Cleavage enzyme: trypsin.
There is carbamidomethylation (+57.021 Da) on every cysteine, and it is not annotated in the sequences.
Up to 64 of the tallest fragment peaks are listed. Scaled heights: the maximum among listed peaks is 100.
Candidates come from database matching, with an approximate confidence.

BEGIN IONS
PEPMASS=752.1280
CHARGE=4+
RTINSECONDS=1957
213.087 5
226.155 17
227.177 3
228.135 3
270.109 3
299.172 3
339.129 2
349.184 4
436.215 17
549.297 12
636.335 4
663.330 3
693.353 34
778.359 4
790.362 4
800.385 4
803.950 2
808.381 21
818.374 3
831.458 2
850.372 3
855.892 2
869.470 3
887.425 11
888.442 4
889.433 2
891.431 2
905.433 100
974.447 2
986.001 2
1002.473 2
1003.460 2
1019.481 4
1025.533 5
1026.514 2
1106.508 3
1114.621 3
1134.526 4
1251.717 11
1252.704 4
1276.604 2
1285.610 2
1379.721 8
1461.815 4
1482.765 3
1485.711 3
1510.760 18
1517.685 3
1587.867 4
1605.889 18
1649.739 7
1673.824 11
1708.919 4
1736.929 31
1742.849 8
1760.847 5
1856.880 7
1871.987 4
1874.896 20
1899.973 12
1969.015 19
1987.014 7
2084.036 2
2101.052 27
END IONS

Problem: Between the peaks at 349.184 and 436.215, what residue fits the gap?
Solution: The difference is 87.031, which corresponds to serine (S), residue mass 87.032.

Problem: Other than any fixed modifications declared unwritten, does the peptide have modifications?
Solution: The answer is no.

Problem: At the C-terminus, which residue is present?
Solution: Arginine (R).

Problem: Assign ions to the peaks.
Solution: 213.087 (internal PD), 226.155 (internal PK), 227.177 (b2), 270.109 (internal PDG), 349.184 (y3), 436.215 (y4), 549.297 (y5), 636.335 (y6), 693.353 (y7), 790.362 (y8-H2O), 808.381 (y8), 887.425 (y9-H2O), 905.433 (y9), 1019.481 (y10), 1106.508 (y11), 1114.621 (b10), 1251.717 (b11), 1461.815 (b13), 1587.867 (b15-H2O), 1605.889 (b15), 1736.929 (b16), 1871.987 (a17), 1899.973 (b17), 1969.015 (b18-H2O), 1987.014 (b18), 2084.036 (b19-NH3), 2101.052 (b19)

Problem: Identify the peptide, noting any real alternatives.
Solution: LLPKPAQQTHHPLSGMYSNPDGSLSSSR
Confidence: near certain

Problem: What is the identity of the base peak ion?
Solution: That peak, m/z 905.433, is y9: the last 9 residues (PDGSLSSSR), charge 1+.